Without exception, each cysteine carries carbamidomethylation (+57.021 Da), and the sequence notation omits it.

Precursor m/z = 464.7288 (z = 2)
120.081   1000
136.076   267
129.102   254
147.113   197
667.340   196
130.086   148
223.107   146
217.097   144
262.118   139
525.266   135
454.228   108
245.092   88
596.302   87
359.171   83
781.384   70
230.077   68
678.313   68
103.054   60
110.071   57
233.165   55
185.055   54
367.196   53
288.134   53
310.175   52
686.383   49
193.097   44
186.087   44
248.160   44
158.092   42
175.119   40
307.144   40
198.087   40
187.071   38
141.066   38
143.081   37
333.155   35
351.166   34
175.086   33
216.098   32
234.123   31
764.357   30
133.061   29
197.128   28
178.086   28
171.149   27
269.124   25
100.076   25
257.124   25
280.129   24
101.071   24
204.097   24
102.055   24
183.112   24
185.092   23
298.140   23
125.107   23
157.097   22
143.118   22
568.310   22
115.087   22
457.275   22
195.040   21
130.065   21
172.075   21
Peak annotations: 147.113 is y1; 310.175 is y2; 367.196 is y3; 454.228 is y4; 525.266 is y5; 596.302 is y6; 667.340 is y7; 781.384 is y8; 262.118 is b2; 333.155 is b3; 129.102 is y1-H2O; 130.086 is y1-NH3; 764.357 is y8-NH3; 245.092 is b2-NH3; 234.123 is a2; 115.087 is internal-AA-CO; 143.081 is internal-AA; 158.092 is internal-NA-CO; 186.087 is internal-NA; 198.087 is internal-ASG-H2O; 216.098 is internal-ASG; 257.124 is internal-NAA; 120.081 is Imm-F; 136.076 is Imm-Y
Shortlist:
* FNAAASGYK, 0.99
Mods: none | Explained intensity: 65% | Bonds covered: 8 of 8 | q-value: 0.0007 | Measured neutral mass: 927.443 Da

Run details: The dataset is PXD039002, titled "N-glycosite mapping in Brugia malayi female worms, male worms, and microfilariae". The sample analysed here came from Brugia malayi. The sample: material: microfilariae; time: microfilariae; treatment: PNGase F deglycosylation in 18O water; extract: total tryptic peptides (no enrichment). The digest was prepared with trypsin. Run on Q Exactive, fragmented with HCD.